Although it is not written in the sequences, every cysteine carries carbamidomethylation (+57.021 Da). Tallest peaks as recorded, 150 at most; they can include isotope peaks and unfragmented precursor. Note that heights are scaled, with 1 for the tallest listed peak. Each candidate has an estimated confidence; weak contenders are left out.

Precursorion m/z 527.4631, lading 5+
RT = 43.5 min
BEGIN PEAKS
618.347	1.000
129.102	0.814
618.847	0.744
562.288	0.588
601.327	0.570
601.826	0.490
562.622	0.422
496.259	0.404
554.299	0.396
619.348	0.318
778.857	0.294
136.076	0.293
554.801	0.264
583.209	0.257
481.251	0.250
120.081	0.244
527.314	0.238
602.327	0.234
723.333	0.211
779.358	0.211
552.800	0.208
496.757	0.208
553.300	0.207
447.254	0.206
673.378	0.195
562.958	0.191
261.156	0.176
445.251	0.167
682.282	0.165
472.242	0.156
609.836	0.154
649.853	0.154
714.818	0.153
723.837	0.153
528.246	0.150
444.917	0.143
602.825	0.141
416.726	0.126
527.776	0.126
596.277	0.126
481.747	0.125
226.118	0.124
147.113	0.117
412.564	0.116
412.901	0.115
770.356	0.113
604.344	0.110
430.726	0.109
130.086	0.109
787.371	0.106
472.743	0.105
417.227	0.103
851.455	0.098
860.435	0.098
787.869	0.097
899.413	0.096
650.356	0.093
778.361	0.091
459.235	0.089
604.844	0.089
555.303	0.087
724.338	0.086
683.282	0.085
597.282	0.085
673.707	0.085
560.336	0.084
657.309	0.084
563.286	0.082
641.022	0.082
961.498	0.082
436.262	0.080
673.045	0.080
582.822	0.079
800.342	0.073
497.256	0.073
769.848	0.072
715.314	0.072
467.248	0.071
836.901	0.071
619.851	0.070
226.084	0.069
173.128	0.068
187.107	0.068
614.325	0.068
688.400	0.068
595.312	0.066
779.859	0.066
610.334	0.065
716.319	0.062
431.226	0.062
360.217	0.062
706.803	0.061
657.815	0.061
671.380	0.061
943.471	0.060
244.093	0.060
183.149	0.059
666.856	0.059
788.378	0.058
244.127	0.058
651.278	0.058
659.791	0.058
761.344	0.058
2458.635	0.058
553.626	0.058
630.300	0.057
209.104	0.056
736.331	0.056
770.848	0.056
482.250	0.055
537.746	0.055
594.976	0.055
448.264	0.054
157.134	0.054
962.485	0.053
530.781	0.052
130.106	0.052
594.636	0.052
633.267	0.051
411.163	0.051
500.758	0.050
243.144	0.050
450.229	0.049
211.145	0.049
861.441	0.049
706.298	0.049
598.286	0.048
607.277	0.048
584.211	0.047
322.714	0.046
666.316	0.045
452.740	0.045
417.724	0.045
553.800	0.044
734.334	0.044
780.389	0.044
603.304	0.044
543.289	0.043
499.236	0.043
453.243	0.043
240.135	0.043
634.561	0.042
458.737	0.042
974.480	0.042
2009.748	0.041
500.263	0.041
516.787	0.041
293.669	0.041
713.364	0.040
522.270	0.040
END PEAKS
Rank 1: VKAHYGGFTVQNEANKYQISVNK, carrying a calcium ion in place of two protons (+37.947 Da) at an undetermined site (probable)
Protein: Fibrinogen beta chain (FGB, P02675)
Location: 352-374
Protein's organism: Homo sapiens
Ions assigned: 147.113: y1, 261.156: y2, 360.217: y3, 447.254: y4, 560.336: y5, 688.400: y6, 851.455: y7, 582.822: y10(2+), 666.316: y11(2+), 723.333: y12(2+), 787.371: y13(2+), 836.901: y14(2+), 436.262: b4, 713.364: b7, 860.435: b8, 430.726: b8(2+), 961.498: b9, 481.251: b9(2+), 530.781: b10(2+), 129.102: y1-18, 130.086: y1-17, 243.144: y2-18, 244.127: y2-17, 671.380: y6-17, 657.309: y11-18(2+), 714.818: y12-17(2+), 778.361: y13-18(2+), 778.857: y13-17(2+), 211.145: b2-17, 943.471: b9-18, 472.242: b9-18(2+), 522.270: b10-17(2+), 500.263: int KAHY, 120.081: imm. F, 136.076: imm. Y, 130.106: y1-18 iso1, 431.226: b8(2+) iso1, 472.743: b9-18(2+) iso1, 657.815: y11-18(2+) iso1, 715.314: y12-17(2+) iso1, 723.837: y12(2+) iso1, 724.338: y12(2+) iso2, 779.358: y13-17(2+) iso1, 779.859: y13-17(2+) iso2, 787.869: y13(2+) iso1, 861.441: b8 iso1

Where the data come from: Sample species: Homo sapiens. Recorded for this sample: material: L-PRF conditioned medium; extract: conditioned medium, 3 kDa ultrafiltration. The sample was digested using trypsin. Tandem mass spectra were obtained on LTQ Orbitrap Elite by means of HCD fragmentation.